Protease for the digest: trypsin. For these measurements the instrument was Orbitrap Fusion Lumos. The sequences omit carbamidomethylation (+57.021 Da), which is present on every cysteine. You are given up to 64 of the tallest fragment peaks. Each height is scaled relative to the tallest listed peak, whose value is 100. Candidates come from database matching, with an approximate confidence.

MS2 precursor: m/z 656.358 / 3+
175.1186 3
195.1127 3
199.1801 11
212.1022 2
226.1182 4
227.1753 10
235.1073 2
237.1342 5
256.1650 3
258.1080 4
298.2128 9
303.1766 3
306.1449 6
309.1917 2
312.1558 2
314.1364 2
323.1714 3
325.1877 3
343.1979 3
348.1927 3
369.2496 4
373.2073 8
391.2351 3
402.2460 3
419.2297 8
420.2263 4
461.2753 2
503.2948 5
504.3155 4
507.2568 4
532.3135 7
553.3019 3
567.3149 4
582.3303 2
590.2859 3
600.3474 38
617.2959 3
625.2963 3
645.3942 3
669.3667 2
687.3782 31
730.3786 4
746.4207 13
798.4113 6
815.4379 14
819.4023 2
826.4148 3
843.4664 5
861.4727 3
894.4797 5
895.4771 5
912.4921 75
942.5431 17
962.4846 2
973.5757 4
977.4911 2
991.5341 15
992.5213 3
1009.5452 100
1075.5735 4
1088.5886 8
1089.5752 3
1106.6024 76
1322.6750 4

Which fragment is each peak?
ion	m/z
y1	175.1186
y3	303.1766
y4	402.2460
y5	503.2948
y6	600.3474
y7	687.3782
y8	815.4379
y9	912.4921
y10	1009.5452
y11	1106.6024
y13	1322.6750
b2	227.1753
b3	298.2128
b4	369.2496
b5	532.3135
b6	645.3942
b8	861.4727
y6-H2O	582.3303
y7-H2O	669.3667
y8-NH3	798.4113
y9-H2O	894.4797
y10-H2O	991.5341
y10-NH3	992.5213
y11-H2O	1088.5886
y11-NH3	1089.5752
b8-H2O	843.4664
a2	199.1801
a5	504.3155
int. PP	195.1127
int. PQ	226.1182
int. AY	235.1073
int. LAA	256.1650
int. AAY	306.1449
int. SEP	314.1364
int. PPQ	323.1714
int. AYL	348.1927
int. LAAY	419.2297
int. PPPQ	420.2263
int. PPPQS	507.2568

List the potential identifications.
LLAAYLSEPPPQSPTVAGR (confidence 99%)
Looks chimeric with: EAGIPVPQFGVAK, 2+, precursor 656.87. Ions: b3 258.1080, b6 567.3149, y7 746.4207, y9 942.5431